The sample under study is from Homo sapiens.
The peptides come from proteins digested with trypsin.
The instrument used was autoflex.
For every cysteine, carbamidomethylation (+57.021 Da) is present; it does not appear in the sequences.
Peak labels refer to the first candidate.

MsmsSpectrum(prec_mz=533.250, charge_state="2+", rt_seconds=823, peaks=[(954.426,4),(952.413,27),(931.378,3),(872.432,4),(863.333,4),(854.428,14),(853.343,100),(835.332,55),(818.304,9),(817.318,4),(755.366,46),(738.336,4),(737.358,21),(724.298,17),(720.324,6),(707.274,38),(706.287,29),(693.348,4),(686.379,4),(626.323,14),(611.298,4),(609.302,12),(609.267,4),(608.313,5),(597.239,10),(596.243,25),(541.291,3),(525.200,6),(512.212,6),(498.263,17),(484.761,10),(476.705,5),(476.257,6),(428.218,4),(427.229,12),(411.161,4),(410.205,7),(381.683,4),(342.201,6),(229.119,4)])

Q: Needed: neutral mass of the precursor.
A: Multiplying (m/z − 1.00728) by 2 gives a neutral mass of 1064.485 Da.

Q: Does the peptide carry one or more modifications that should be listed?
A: Reportable modification: yes; phosphorylation on S7.

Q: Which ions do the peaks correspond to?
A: y3+ = 411.161, y4+ = 525.200, y5+ = 596.243, y6+ = 724.298, y7+ = 853.343, y8+ = 952.413, y8++ = 476.705, b3+ = 342.201, b5+ = 541.291, y4-H3PO4+ = 427.229, y5-H3PO4+ = 498.263, y6-H3PO4+ = 626.323, y6-H2O+ = 706.287, y6-NH3+ = 707.274, y7-H3PO4+ = 755.366, y7-H2O+ = 835.332, y8-H3PO4+ = 854.428, int VE = 229.119

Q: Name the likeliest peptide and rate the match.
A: LVEQANS(ph)PK 99%

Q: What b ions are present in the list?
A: b3 and b5.